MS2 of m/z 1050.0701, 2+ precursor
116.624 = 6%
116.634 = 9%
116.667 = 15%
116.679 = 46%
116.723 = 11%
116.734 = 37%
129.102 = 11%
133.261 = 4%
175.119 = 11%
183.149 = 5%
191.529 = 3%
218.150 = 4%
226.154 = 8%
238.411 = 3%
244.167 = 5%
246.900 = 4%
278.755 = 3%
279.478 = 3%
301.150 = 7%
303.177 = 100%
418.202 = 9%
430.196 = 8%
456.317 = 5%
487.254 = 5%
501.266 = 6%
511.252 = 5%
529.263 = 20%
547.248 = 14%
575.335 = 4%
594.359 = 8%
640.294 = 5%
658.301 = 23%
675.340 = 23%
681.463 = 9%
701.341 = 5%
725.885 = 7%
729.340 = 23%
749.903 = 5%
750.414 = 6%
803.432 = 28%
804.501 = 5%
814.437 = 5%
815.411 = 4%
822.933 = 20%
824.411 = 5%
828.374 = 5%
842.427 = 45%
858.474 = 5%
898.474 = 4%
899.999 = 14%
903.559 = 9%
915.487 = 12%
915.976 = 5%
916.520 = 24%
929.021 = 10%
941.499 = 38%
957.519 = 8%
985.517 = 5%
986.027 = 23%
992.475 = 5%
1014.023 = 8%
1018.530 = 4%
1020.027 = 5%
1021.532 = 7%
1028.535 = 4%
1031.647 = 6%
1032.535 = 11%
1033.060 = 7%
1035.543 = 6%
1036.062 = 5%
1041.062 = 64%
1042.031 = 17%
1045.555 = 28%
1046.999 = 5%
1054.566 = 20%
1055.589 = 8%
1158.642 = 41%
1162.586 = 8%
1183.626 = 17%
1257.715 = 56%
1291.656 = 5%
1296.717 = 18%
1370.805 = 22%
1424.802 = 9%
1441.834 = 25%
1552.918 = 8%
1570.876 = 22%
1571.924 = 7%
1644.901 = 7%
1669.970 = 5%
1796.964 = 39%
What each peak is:
* 175.119 = y1
* 301.150 = b3
* 303.177 = y2
* 418.202 = y3
* 430.196 = b4
* 501.266 = a5
* 511.252 = b5-H2O
* 529.263 = b5
* 547.248 = y4
* 640.294 = b6-H2O
* 658.301 = b6
* 675.340 = y5
* 729.340 = b7
* 803.432 = y6
* 824.411 = b8-H2O
* 842.427 = b8
* 899.999 = y15²⁺
* 916.520 = y7
* 941.499 = b9
* 957.519 = y16²⁺
* 986.027 = y17²⁺
* 1028.535 = y8-NH3
* 1041.062 = prec-H2O²⁺
* 1045.555 = y8
* 1054.566 = b10
* 1158.642 = y9
* 1183.626 = b11
* 1257.715 = y10
* 1296.717 = b12
* 1370.805 = y11
* 1424.802 = b13
* 1441.834 = y12
* 1552.918 = b14
* 1570.876 = y13
* 1669.970 = y14
* 1796.964 = b16
Best match: KGDEVEAIVLEIKKEDQR, almost certain
PTMs: none; Calculated monoisotopic mass: 2098.1270 Da; Mass error: -0.6 ppm; Backbone bonds with an ion: 17 of 17; From protein: 30S ribosomal protein S1 (Amuc_0247, B2UME1); Protein positions: 405-422; Taxon: Akkermansia muciniphila; Observed mass: 2098.126 Da; Residues the ladder does not order: none

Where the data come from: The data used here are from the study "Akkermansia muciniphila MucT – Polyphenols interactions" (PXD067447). Species: Akkermansia muciniphila ATCC BAA-835. Experimental condition: strain: MucT (ATCC BAA-835); material: cells; medium: basal medium; treatment: vehicle control; time: 12 h. Proteolytic enzyme: trypsin. The instrument was Orbitrap Exploris 480, and the fragmentation method was HCD.